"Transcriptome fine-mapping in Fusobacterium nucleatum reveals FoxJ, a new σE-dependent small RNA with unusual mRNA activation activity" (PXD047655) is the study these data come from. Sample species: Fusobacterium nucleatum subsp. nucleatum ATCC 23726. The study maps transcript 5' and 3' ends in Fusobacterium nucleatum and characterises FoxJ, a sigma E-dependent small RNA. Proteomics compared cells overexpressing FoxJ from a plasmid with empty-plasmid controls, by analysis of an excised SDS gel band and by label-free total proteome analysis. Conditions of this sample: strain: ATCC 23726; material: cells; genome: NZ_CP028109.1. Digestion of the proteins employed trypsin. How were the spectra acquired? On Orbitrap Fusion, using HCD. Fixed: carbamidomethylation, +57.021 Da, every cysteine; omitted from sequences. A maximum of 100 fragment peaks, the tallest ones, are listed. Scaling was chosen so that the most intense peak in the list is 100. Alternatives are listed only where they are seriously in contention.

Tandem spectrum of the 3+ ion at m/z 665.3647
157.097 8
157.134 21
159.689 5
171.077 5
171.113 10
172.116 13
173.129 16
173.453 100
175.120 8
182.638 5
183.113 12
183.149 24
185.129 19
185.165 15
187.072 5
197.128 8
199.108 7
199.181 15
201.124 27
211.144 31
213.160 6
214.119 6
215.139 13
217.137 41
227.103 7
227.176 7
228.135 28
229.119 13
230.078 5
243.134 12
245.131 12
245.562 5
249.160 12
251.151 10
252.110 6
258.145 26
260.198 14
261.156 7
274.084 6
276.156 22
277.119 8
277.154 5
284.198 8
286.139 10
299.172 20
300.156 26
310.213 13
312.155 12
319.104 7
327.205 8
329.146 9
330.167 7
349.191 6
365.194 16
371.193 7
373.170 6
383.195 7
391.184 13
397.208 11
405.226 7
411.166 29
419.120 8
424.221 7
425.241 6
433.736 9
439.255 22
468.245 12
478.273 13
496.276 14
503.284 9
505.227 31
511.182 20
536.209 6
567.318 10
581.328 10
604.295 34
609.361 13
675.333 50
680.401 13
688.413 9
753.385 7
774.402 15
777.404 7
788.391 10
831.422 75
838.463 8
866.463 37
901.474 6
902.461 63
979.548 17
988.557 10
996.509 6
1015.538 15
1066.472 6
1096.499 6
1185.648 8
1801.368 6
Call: IADAPLVEGLIAGVAVNDEK
Confidence: 0.99
Elemental formula: C88H148N22O30 | Monoisotopic mass: 1993.0732 Da | Share of listed intensity explained: 47% | Backbone bonds with an ion: 17 of 19 | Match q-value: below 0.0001 | From protein: phosphoenolpyruvate--glycerone phosphotransferase (HMPREF0397_1020, D5RCT5) | Taxon: Fusobacterium nucleatum | Precursor neutral mass: 1993.072 Da | Residues the ladder does not order: I1-A2, E19-K20
Peak annotations: 276.156 y2, 391.184 y3, 505.227 y4, 604.295 y5, 675.333 y6, 774.402 y7, 831.422 y8, 902.461 y9, 1015.538 y10, 1185.648 y12, 185.129 b2, 300.156 b3, 371.193 b4, 468.245 b5, 581.328 b6, 680.401 b7, 866.463 b9, 979.548 b10, 258.145 y2-H2O, 373.170 y3-H2O, 157.134 a2, 838.463 a9, 228.135 AGV internal, 284.198 GLI internal, 286.139 VEG internal, 299.172 AGVA internal, 310.213 PLV internal, 327.205 GVAV internal, 329.146 VND internal, 397.208 DAPL internal, 439.255 PLVE internal, 496.276 PLVEG internal, 609.361 PLVEGL internal